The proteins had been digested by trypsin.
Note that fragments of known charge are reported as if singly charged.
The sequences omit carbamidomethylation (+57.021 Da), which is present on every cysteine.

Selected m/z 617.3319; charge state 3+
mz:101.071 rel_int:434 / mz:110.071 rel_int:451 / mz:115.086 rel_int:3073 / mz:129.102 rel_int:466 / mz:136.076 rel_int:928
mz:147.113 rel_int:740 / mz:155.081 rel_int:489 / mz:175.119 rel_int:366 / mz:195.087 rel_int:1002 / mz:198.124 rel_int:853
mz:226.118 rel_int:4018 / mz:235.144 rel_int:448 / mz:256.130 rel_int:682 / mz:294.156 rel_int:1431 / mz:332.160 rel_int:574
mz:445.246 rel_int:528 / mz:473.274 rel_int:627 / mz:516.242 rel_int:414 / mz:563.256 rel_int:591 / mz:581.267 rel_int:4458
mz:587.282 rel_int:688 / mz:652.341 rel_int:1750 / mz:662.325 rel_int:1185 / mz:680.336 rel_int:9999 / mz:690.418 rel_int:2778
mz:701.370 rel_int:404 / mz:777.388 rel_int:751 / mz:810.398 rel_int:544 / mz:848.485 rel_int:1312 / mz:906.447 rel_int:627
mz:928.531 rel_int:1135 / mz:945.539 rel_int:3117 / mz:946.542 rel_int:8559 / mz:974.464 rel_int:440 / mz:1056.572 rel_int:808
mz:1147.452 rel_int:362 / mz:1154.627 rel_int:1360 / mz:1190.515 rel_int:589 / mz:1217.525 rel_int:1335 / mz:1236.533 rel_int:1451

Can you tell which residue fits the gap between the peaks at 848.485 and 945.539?
Peak-to-peak difference 97.054; matches proline (P), residue mass 97.053.

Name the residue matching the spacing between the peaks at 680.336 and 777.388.
Between the peaks lies a gap of 97.052, matching proline (P), for which the residue mass is 97.053.

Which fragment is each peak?
imm(Q) = 101.071; imm(H) = 110.071; y1-H2O = 129.102; imm(Y) = 136.076; y1 = 147.113; internal PG = 155.081; b2 = 195.087; internal PQ-CO = 198.124; internal PQ = 226.118; internal PGT = 256.130; b3 = 294.156; internal PAY = 332.160; internal PAYI = 445.246; y9++ = 473.274; b6-H2O = 563.256; b6 = 581.267; internal PGTPAY = 587.282; a7 = 652.341; b7-H2O = 662.325; b7 = 680.336; y6 = 690.418; b8 = 777.388; y8 = 848.485; y9 = 945.539; y10-NH3 = 1056.572

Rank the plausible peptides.
GHVTADVPQPGTPAYIVK (0.99)

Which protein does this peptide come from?
SNU114 homolog (LOC104242211, A0A1U7Y0V7, Nicotiana sylvestris), residues 869 to 886 (other genes whose proteins hold it: 2).